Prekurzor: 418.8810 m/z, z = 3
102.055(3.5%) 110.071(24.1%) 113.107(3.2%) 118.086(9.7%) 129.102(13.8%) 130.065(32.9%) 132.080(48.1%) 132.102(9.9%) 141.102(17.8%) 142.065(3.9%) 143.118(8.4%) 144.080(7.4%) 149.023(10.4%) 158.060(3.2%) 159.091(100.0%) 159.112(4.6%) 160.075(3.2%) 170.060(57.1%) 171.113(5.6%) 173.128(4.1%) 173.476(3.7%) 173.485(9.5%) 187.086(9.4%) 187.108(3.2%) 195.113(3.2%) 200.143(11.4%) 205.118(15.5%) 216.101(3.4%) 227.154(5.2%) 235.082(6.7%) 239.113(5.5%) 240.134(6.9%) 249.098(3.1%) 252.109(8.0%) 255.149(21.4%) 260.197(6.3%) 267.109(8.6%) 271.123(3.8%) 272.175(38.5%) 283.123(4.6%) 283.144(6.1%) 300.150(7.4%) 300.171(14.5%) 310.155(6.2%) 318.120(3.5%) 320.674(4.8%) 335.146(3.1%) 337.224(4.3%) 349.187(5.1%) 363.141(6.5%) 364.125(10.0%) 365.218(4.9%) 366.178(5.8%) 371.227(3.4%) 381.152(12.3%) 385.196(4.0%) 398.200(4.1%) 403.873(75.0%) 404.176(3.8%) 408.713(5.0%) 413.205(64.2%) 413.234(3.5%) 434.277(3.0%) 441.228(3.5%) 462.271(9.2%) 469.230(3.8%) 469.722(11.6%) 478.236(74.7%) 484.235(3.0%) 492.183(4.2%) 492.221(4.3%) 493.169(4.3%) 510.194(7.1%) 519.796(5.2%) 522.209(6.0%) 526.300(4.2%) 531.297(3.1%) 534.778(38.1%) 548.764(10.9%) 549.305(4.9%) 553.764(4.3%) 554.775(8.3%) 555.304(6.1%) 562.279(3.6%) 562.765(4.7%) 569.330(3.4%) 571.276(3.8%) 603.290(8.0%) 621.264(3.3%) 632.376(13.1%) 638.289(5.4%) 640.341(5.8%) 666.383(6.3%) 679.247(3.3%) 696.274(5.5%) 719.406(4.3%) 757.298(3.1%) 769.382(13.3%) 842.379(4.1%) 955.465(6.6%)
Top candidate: WLWENHEKL (99%)
Modifications: none | Molecular formula: C60H83N15O15 | Calculated monoisotopic mass: 1253.6193 Da | Error: +1.5 ppm | Explained intensity: 41% | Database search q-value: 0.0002 | Source protein: Methyl-CpG-binding domain protein 4 (MBD4, O95243) | Location: 569-577 | Species: Homo sapiens | Stretches of unproven order: H6-E7
Ion assignments: 132.10 = y1; 260.20 = y2; 526.30 = y4; 640.34 = y5; 320.67 = y5^2+; 769.38 = y6; 385.20 = y6^2+; 955.47 = y7; 478.24 = y7^2+; 534.78 = y8^2+; 300.17 = b2; 371.23 = y3-18; 469.23 = y7-18^2+; 469.72 = y7-17^2+; 272.18 = a2; 413.21 = precursor-17^3+; 363.14 = int(ENH-18); 381.15 = int(ENH); 510.19 = int(ENHE); 102.06 = imm E; 110.07 = imm H; 159.09 = imm W

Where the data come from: The biological material was derived from Homo sapiens. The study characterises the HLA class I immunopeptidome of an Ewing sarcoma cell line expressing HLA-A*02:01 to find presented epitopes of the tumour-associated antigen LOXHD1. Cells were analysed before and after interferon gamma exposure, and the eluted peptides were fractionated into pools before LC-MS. Conditions of this sample: run type: fraction series; strain: SK-N-MC expressing HLA-A*02:01; material: cells; health: Ewing sarcoma; treatment: interferon gamma; dose: 100 IU/mL; time: 24 h; extract: HLA class I peptides (bb7.2 immunoprecipitation); fraction: 6. These are peptides measured without any protease digest. The spectra come from Orbitrap Fusion, and fragmentation was by HCD.